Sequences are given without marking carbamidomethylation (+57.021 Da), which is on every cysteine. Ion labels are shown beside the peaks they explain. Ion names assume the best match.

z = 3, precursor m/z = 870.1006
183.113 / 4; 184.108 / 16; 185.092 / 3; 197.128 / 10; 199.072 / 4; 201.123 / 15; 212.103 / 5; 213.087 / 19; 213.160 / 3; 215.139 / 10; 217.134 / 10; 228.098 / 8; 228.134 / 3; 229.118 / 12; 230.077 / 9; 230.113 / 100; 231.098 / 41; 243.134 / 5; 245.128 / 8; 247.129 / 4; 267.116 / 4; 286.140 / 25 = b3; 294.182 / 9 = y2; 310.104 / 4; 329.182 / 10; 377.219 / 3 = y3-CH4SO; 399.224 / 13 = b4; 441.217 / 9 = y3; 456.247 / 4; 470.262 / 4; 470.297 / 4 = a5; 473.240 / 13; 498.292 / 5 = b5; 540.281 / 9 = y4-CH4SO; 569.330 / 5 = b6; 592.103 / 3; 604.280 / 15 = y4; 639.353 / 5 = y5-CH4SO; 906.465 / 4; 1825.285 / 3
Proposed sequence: GVEIVAINDPFIDLDYMVYM(ox)FK (good, 90%)
Mass error: +6.1 ppm; Bonds covered: 7 of 21; Precursor neutral mass: 2607.280 Da; Residues whose order the peaks leave open: G1-E3, I7-V18, F21-K22

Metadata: Digestion enzyme: trypsin. Instrument = Q Exactive; fragmentation = HCD.